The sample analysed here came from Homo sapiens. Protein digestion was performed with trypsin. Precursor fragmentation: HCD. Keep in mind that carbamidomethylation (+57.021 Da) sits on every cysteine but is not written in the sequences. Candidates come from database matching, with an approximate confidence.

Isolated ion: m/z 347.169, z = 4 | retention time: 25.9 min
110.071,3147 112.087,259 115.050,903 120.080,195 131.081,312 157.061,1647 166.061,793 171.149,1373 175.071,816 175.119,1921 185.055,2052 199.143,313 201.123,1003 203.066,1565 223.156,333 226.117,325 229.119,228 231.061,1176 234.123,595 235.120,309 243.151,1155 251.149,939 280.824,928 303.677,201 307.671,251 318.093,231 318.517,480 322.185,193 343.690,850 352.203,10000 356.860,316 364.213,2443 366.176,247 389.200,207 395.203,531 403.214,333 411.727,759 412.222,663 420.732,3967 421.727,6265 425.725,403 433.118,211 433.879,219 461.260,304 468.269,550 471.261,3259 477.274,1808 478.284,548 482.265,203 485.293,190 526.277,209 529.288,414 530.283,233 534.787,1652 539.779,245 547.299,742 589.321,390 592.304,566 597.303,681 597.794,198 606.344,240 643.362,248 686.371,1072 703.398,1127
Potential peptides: {"SDDDIHPQFRR": "secure"}
Intensity explained: 63%
Protein: Protein N-terminal glutamine amidohydrolase (NTAQ1, Q96HA8)
Residues: 118-128
Observed mass: 1384.647 Da
Order not fixed by the main ion series: S1-D2, F9-R10
Fragment matches:
175.119  y1
478.284  y3
606.344  y4
303.677  y4^2+
703.398  y5
352.203  y5^2+
420.732  y6^2+
280.824  y6^3+
477.274  y7^2+
318.517  y7^3+
534.787  y8^2+
356.860  y8^3+
592.304  y9^2+
395.203  y9^3+
203.066  b2
318.093  b3
433.118  b4
461.260  y3-17
589.321  y4-17
686.371  y5-17
343.690  y5-17^2+
412.222  y6-17^2+
526.277  y8-17^2+
185.055  b2-18
175.071  a2
201.123  int. DI-28
223.156  int. IH-28
226.117  int. PQ
229.119  int. DI
231.061  int. DD
235.120  int. HP
251.149  int. IH
366.176  int. DIH
529.288  int. PQFR
110.071  imm. H
112.087  imm. R-17
120.080  imm. F